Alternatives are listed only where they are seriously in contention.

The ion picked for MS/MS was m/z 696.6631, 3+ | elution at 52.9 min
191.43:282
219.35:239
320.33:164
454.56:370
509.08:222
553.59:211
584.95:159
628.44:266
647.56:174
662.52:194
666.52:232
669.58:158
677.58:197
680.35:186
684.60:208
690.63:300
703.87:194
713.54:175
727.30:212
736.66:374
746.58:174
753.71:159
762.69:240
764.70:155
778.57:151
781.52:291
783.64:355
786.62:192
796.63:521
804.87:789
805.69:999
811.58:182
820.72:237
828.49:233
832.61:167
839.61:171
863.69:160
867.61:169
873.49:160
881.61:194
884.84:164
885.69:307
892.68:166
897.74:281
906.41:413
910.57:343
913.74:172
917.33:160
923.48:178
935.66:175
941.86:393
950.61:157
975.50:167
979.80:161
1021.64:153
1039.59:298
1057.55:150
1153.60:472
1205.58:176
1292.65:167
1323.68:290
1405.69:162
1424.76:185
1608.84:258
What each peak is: 320.33 -> b3; 454.56 -> y4; 662.52 -> y12++; 666.52 -> y6; 781.52 -> y7; 804.87 -> y15++; 884.84 -> y16++; 910.57 -> y8; 935.66 -> y17++; 1021.64 -> y9-H2O; 1039.59 -> y9; 1153.60 -> y10; 1323.68 -> y12; 1424.76 -> y13; 1608.84 -> y15
Putative IDs:
1) SMTC(+57.02)PSTGLNEEDLVHIGK | 0.99
Modified residues: carbamidomethylation on C4; Chemical formula: C86H142N24O32S2; Calculated mass: 2086.9663 Da; Matched intensity: 28%; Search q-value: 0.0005; Protein: 2-oxoglutarate dehydrogenase complex component E1 (OGDH, A0A6J0UEZ2); Protein positions: 613-631; Taxon: Pogona vitticeps; Measured neutral mass: 2086.967 Da; Residues whose order the peaks leave open: S1-M2, P5-S6, G8-L9, L14-V15, H16-K19

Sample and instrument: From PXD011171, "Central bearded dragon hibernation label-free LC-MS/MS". organism=Pogona vitticeps. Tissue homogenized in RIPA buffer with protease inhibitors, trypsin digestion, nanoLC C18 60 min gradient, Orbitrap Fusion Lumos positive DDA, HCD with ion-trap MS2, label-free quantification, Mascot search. Digested with trypsin. Mass spectrometer used: Orbitrap Fusion Lumos. Fragments were measured at unit resolution, so match them within 0.5 m/z.